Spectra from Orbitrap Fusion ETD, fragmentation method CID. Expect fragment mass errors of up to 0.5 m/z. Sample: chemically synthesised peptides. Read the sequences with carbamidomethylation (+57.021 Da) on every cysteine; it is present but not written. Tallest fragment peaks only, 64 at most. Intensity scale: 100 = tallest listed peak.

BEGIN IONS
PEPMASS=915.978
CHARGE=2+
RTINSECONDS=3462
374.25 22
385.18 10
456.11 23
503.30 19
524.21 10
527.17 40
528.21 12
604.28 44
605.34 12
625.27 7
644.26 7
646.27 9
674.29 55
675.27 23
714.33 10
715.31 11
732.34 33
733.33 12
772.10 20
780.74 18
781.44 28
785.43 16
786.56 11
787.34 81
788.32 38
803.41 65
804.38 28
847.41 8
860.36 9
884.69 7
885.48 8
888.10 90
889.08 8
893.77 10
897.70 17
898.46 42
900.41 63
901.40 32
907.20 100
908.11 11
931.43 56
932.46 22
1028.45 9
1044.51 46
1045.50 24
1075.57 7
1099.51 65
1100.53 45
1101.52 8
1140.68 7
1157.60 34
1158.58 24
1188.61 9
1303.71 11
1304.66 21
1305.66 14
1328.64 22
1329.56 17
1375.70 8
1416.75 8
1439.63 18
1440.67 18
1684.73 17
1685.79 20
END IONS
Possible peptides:
1) (-17.03)-QCIAAFLLQAQTENIK [99%]
Formula: C81H131N21O25S
Share of listed intensity explained: 78%
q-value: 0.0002
Precursor neutral mass: 1829.941 Da
Order taken from the database: N14-I15
Peak labels: 374.25 is y3+ | 503.30 is y4+ | 604.28 is y5+ | 732.34 is y6+ | 803.41 is y7+ | 931.43 is y8+ | 1044.51 is y9+ | 1157.60 is y10+ | 1304.66 is y11+ | 1375.70 is y12+ | 780.74 is y14++ | 860.36 is y15++ | 385.18 is b3+ | 456.11 is b4+ | 527.17 is b5+ | 674.29 is b6+ | 787.34 is b7+ | 900.41 is b8+ | 1028.45 is b9+ | 1099.51 is b10+ | 1328.64 is b12+ | 1684.73 is b15+ | 714.33 is y6-H2O+ | 715.31 is y6-NH3+ | 785.43 is y7-H2O+ | 1140.68 is y10-NH3+ | 1439.63 is b13-H2O+ | 646.27 is a6+ | 907.20 is parent-H2O++ | 528.21 is b5+ 13C | 605.34 is y5+ 13C | 675.27 is b6+ 13C | 733.33 is y6+ 13C | 788.32 is b7+ 13C | 804.38 is y7+ 13C | 901.40 is b8+ 13C | 932.46 is y8+ 13C | 1045.50 is y9+ 13C | 1100.53 is b10+ 13C | 1158.58 is y10+ 13C | 1305.66 is y11+ 13C | 1329.56 is b12+ 13C | 1685.79 is b15+ 13C